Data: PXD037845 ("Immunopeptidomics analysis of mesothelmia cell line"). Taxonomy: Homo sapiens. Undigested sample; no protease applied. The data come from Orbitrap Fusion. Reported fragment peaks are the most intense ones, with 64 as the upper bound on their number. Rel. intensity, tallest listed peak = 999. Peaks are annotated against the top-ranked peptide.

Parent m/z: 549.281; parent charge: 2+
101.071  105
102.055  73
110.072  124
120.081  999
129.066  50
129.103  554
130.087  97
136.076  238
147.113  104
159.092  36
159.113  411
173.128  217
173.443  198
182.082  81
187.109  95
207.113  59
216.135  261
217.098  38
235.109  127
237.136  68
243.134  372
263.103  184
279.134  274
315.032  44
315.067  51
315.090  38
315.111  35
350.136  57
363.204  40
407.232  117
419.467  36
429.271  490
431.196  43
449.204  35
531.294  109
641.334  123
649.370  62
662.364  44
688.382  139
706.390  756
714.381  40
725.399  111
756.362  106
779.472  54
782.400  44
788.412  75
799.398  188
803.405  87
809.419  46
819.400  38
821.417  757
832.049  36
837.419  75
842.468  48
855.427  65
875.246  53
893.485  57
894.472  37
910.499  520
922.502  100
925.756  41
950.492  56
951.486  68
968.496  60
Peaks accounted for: 182.08 y1; 279.13 y2; 407.23 y3; 641.33 y5; 756.36 y6; 855.43 y7; 243.13 b2; 837.42 y7-H2O; 350.14 int. DFS; 363.20 int. FSK; 449.20 int. VDFS; 102.06 immonium E; 120.08 immonium F; 136.08 immonium Y
Likeliest peptide: IEVDFSKPY - confident
Modified residues: none | Elemental formula: C52H76N10O16 | Calculated mass: 1096.5441 Da | Intensity explained: 27% | Bonds covered: 6 of 8 | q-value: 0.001 | Organism: Homo sapiens | Measured neutral mass: 1096.547 Da